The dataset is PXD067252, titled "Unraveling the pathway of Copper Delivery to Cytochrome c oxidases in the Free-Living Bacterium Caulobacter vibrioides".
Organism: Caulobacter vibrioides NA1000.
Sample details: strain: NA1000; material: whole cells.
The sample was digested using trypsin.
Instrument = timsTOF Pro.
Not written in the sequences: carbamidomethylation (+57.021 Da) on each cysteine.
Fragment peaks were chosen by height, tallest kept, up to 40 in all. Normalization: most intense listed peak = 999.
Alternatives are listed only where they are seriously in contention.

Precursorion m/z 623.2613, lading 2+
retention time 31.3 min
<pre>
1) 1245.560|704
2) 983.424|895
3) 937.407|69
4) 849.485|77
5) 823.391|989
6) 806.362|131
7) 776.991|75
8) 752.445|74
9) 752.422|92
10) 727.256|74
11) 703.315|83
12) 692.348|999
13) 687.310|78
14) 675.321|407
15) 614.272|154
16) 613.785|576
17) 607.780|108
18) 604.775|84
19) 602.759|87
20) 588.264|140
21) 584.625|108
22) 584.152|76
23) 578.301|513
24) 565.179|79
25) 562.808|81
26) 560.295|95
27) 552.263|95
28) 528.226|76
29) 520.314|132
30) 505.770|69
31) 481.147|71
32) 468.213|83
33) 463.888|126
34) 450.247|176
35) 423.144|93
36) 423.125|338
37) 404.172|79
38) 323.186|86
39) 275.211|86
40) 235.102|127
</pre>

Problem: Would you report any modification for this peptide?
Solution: No modifications to list.

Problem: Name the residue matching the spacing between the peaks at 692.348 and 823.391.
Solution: The gap comes to 131.043. The residue that fits is methionine (M), residue mass 131.040.

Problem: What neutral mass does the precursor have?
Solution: The expression (m/z − 1.00728) × 2 evaluates to 1244.508 Da.

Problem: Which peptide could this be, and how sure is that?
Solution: DFCMNQQFR (secure, 99%)

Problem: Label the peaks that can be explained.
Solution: {"450.247": "y3", "578.301": "y4", "692.348": "y5", "823.391": "y6", "983.424": "y7", "423.125": "b3", "560.295": "y4-H2O", "675.321": "y5-NH3", "806.362": "y6-NH3"}